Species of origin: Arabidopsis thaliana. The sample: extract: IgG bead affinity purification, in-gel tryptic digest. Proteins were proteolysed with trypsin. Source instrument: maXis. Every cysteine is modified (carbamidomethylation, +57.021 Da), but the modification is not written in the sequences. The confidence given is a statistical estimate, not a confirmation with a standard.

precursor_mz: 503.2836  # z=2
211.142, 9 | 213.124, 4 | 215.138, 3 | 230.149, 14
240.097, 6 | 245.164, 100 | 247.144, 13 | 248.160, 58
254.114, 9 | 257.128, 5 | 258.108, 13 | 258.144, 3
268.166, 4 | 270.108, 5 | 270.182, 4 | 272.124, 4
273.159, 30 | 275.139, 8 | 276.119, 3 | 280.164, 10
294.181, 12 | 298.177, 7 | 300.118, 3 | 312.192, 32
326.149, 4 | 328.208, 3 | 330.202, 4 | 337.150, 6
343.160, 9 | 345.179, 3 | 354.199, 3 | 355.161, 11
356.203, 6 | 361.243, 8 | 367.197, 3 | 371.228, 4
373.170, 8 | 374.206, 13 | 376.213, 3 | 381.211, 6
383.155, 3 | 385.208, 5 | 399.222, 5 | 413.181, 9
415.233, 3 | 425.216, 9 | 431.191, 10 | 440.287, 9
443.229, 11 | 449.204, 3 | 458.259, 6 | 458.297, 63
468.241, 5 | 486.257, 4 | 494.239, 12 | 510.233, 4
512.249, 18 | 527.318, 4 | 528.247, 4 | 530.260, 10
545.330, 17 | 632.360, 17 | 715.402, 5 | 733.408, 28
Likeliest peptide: (+26)-VFTSSPITK
Certainty: 90%
Modified residues: an acetaldehyde adduct on the N-terminus | Precursor mass error: -1.6 ppm | Explained intensity: 71% | Bond coverage: 6 of 8 | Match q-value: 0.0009 | Measured neutral mass: 1004.553 Da | Stretches of unproven order: V1-F2, T8-K9
Interpreted peaks:
y2	248.160
y3	361.243
y4	458.297
y5	545.330
y6	632.360
y7	733.408
b2	273.159
b3	374.206
y2-H2O	230.149
y4-H2O	440.287
y5-H2O	527.318
y7-H2O	715.402
b4-H2O	443.229
b5-H2O	530.260
a2	245.164
int. PI	211.142
int. IT	215.138
int. SSP-H2O	254.114
int. TSS-H2O	258.108
int. SSP	272.124
int. TSS	276.119
int. SPI-H2O	280.164
int. PIT-H2O	294.181
int. SPI	298.177
int. PIT	312.192
int. TSSP	373.170
int. SSPI	385.208
int. SPIT	399.222